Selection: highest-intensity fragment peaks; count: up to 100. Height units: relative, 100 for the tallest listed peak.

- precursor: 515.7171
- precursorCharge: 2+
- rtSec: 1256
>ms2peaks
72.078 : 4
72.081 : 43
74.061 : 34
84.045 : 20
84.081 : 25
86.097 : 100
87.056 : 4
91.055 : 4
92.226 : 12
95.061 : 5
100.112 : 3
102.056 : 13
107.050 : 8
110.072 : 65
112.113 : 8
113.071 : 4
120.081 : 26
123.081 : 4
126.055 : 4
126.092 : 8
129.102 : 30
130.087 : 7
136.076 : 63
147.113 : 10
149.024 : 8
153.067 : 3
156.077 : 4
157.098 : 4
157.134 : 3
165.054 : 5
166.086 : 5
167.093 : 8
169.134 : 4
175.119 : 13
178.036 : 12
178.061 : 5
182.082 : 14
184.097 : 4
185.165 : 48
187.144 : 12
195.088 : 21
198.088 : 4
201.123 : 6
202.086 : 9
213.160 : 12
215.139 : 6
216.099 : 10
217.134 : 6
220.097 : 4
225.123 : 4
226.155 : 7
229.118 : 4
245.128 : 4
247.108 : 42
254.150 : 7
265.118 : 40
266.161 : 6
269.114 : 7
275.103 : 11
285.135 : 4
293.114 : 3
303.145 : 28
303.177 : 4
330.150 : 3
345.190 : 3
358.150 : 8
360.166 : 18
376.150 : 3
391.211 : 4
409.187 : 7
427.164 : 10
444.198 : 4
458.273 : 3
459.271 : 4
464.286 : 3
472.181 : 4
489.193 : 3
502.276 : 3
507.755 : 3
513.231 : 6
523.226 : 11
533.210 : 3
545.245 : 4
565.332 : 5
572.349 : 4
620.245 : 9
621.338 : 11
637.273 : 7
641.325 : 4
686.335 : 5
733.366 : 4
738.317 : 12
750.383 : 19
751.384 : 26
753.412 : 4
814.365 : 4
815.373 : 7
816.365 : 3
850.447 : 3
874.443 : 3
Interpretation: EYTNYGHF
Chance of being right: 90%
PTMs: none | Formula: C48H59N11O15 | Monoisotopic mass: 1029.4192 Da | Cleavages seen: 6 of 7 | Protein: Larval serum protein 1 alpha chain (Lsp1alpha, P11995) | Position in protein: 794-801 | Species: Drosophila melanogaster | Order taken from the database: E1-Y2
Assignments:
immonium T	74.061
immonium E-18	84.045
immonium N	87.056
a1	102.056
immonium H	110.072
immonium F	120.081
immonium Y	136.076
y1	166.086
a2	265.118
b2-18	275.103
y2-18	285.135
b2	293.114
y2	303.145
YGH internal	358.150
y3	360.166
b3-18	376.150
y4	523.226
y5-17	620.245
y5	637.273
y6	738.317

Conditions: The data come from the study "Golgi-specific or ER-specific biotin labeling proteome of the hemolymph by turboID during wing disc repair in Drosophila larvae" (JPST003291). The sample is from Drosophila melanogaster. The study asks which fat body-derived humoral proteins, secreted through the Golgi, support wing imaginal disc repair in Drosophila larvae. Golgi-targeted (Mgat2-V5-TurboID), ER-targeted (BirA*G3-ER) or cytosolic (V5-TurboID) biotin ligases were expressed in the fat body. Biotinylated hemolymph proteins were profiled at 0 h and 6 h after genetic wing disc ablation, or without ablation, in three biological replicates. Experimental condition: material: larval hemolymph; genotype: fat body Mgat2-V5-TurboID (Golgi-targeted); treatment: wing disc ablation. The proteins had been digested by trypsin. Fragmentation by HCD; spectra measured on Q Exactive.